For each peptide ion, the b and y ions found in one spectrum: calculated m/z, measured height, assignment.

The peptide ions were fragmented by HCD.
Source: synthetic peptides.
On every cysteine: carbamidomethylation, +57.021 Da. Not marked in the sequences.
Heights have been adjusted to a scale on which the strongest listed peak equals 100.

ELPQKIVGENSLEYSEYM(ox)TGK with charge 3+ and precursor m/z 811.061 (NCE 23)
147.113 4 y1
204.134 10 y2
243.134 37 b2
305.182 19 y3
340.187 2 b3
355.216 2 b6++
416.181 3 y7++
452.217 15 y4
468.245 20 b4
497.713 17 y8++
554.803 5 b10++
562.234 4 y9++
596.340 3 b5
598.320 62 b11++
615.281 37 y5
618.776 8 y10++
654.862 9 b12++
662.292 2 y11++
709.424 10 b6
719.383 16 b13++
744.323 36 y6
800.914 5 b14++
808.493 24 b7
812.346 6 y14++
831.355 92 y7
844.430 4 b15++
861.880 3 y15++
865.514 3 b8
982.469 6 y17++
994.419 100 y8
1064.001 4 b18++
1095.025 69 y19++
1108.600 5 b10
1123.461 89 y9
1195.632 22 b11
1236.545 15 y10
1308.716 5 b12
1323.577 6 y11

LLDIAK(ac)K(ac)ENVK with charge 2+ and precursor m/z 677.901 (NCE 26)
147.113 12 y1
227.175 29 b2
246.181 6 y2
342.202 70 b3
360.224 13 y3
415.243 3 y6++
450.761 13 y7++
455.286 10 b4
489.267 18 y4
507.303 10 y8++
526.324 8 b5
564.817 10 y9++
621.359 10 y10++
659.372 40 y5
696.429 7 b6
829.478 53 y6
866.535 4 b7
900.515 100 y7
995.577 3 b8
1013.599 28 y8
1109.620 2 b9
1128.626 83 y9
1208.688 6 b10
1241.710 4 y10

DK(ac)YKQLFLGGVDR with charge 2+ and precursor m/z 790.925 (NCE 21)
175.119 31 y1
286.140 31 b2
449.203 20 b3
503.257 29 y5
566.827 21 y10++
577.298 8 b4
616.341 26 y6
648.359 23 y11++
705.357 11 b5
733.412 100 y12++
763.410 42 y7
818.441 24 b6
876.494 41 y8
965.509 18 b7
1004.552 56 y9
1078.593 12 b8
1132.647 34 y10
1295.711 21 y11
1406.731 45 b12

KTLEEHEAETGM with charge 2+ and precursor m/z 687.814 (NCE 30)
150.058 59 y1
207.080 59 y2
230.150 15 b2
308.127 68 y3
343.234 6 b3
369.693 7 b6++
434.214 31 b7++
437.170 8 y4
469.733 47 b8++
472.277 9 b4
508.207 6 y5
534.254 100 b9++
584.778 75 b10++
601.319 10 b5
613.288 55 b11++
637.250 4 y6
738.378 23 b6
774.309 12 y7
867.421 20 b7
903.351 6 y8
938.458 20 b8
1032.394 6 y9
1067.500 38 b9
1145.478 10 y10
1168.548 5 b10
1225.570 4 b11
1246.526 6 y11

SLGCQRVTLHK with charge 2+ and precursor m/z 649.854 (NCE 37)
147.113 69 y1
201.123 28 b2
258.145 9 b3
284.172 66 y2
397.256 8 y3
401.205 8 b7++
498.303 9 y4
549.795 16 y9++
576.801 8 b10++
606.338 7 y10++
702.335 37 b6
902.451 58 b8
1015.535 100 b9
1098.584 39 y9
1152.594 20 b10

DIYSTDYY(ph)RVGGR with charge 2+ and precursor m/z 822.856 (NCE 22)
229.118 13 b2
289.162 10 y3
388.230 9 y4
392.182 13 b3
475.716 13 y7++
544.331 8 y5
583.753 10 y9++
627.269 32 y10++
708.801 100 y11++
765.343 75 y12++
950.424 34 y7
1065.451 17 y8
1166.499 12 y9
1253.531 16 y10
1470.594 8 b12

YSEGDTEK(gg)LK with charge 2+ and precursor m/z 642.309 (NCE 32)
147.113 10 y1
251.103 30 b2
260.197 10 y2
452.740 2 y7++
502.335 24 y3
517.262 3 y8++
552.194 3 b5
560.778 7 y9++
631.377 14 y4
732.425 35 y5
847.452 21 y6
904.473 100 y7
1033.516 68 y8
1120.548 60 y9

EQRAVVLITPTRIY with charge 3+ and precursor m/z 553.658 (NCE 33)
182.081 2 y1
292.661 2 b5++
325.187 31 y5++
342.195 7 b6++
375.711 7 y6++
398.737 6 b7++
414.210 1 b3
451.266 3 y3
455.279 3 b8++
485.247 3 b4
505.803 4 b9++
552.314 12 y4
584.315 18 b5
649.367 100 y5
682.904 2 b12++
683.383 51 b6
750.414 51 y6
796.468 59 b7
863.499 19 y7
909.552 15 b8
976.583 4 y8
1010.599 3 b9

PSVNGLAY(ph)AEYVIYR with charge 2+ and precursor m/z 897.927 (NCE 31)
175.119 14 y1
185.092 30 b2
284.160 15 b3
338.182 21 y2
398.203 16 b4
451.266 26 y3
455.225 5 b5
550.335 15 y4
568.309 5 b6
639.346 6 b7
670.818 2 y10++
713.398 23 y5
756.350 2 y12++
805.884 2 y13++
842.441 15 y6
882.376 2 b8
913.478 43 y7
1082.455 5 b10
1156.507 54 y8
1227.545 100 y9
1245.519 2 b11
1340.629 23 y10
1397.650 46 y11
1511.693 32 y12
1610.761 3 y13
1697.793 5 y14

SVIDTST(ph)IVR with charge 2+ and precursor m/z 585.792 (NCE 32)
175.119 70 y1
187.108 100 b2
274.187 26 y2
300.192 40 b3
756.365 66 y6
871.392 87 y7
984.476 67 y8

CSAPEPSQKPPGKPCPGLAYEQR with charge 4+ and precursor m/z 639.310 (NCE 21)
248.070 18 b2
319.107 27 b3
545.202 9 b5
670.679 36 y18+++
746.044 100 y20+++
769.723 55 y21+++
785.396 27 y14++
798.734 18 y22+++

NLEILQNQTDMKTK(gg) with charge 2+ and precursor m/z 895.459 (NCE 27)
228.134 90 b2
261.156 40 y1
357.177 93 b3
362.203 58 y2
470.261 91 b4
490.298 41 y3
583.345 38 b5
621.339 48 y4
660.832 32 y10++
717.375 19 y11++
736.366 21 y5
781.896 39 y12++
837.413 34 y6
838.438 60 y13++
965.472 39 y7
1079.515 96 y8
1169.580 24 b10
1207.574 67 y9
1320.658 100 y10
1433.742 40 y11
1529.763 19 b13